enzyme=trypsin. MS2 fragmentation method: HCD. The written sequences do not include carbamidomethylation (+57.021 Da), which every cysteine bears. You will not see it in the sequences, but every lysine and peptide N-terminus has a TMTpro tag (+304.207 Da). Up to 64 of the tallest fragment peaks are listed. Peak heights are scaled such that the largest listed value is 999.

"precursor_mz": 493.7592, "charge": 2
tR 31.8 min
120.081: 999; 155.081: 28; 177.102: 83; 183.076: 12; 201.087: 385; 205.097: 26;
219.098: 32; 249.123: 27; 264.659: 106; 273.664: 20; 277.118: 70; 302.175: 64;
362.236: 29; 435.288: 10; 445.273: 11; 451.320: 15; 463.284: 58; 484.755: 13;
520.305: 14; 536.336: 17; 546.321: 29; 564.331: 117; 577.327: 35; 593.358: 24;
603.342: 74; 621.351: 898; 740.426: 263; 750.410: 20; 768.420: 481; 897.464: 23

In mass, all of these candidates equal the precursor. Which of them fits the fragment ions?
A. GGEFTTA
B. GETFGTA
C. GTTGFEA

Best fit: C
The number of matched b and y ions is 2 for A, 2 for B and 7 for C.

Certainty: 0.99
Annotation: 120.081 [Imm-F], 177.102 [internal-GF-CO], 201.087 [y2-H2O+], 205.097 [internal-GF], 219.098 [y2+], 249.123 [internal-FE-CO], 277.118 [internal-FE], 362.236 [b1+], 435.288 [a2+], 445.273 [b2-H2O+], 463.284 [b2+], 484.755 [parent-H2O++], 536.336 [a3+], 546.321 [b3-H2O+], 564.331 [b3+], 593.358 [a4+], 603.342 [b4-H2O+], 621.351 [b4+], 740.426 [a5+], 750.410 [b5-H2O+], 768.420 [b5+], 897.464 [b6+]